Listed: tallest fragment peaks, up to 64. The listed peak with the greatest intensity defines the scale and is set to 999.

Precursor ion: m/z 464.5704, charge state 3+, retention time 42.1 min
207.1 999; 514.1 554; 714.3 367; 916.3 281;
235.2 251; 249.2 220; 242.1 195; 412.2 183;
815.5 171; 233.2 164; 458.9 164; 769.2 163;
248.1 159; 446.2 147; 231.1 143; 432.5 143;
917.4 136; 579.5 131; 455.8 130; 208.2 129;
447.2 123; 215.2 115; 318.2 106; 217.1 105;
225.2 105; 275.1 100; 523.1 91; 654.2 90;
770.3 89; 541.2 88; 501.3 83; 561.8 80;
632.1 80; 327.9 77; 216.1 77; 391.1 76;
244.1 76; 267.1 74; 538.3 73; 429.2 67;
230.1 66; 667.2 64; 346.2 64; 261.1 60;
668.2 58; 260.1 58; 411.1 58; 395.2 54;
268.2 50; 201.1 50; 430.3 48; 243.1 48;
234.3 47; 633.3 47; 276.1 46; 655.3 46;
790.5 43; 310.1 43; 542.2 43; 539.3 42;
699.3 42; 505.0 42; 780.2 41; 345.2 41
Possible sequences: {"SFLQFDIEHGAK": "almost certain, 99%"}
Theoretical neutral mass: 1390.6881 Da
Precursor error: +0.9 ppm
Bond coverage: 7 of 11
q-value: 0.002
Source protein: Uncharacterized protein YojO (yojO, O31849)
Protein positions: 288-299
Taxon: Bacillus subtilis
Order not shown by the fragments: S1-F2, L3-Q4, G10-K12
Annotation: y3 275.1; y4 412.2; y5 541.2; y6 654.2; y6^2 327.9; y7 769.2; y8 916.3; b2 235.2; y2-NH3 201.1; y4-NH3 395.2; b2-H2O 217.1; a2 207.1; y9-H2O^2 or y9-NH3^2 514.1; y9^2 or y5-H2O 523.1; y5 iso1 542.2; y6 iso1 655.3; y7 iso1 770.3; y8 iso1 917.4

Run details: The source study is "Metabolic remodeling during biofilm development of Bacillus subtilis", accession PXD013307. Sample species: Bacillus subtilis subsp. subtilis NCIB 3610 = ATCC 6051 = DSM 10. Conditions of this sample: strain: NCIB 3610; material: pellicle biofilm cells; time: 32 h. Cleavage enzyme: trypsin. Fragmentation by HCD. Expect fragment mass errors of up to 0.5 m/z.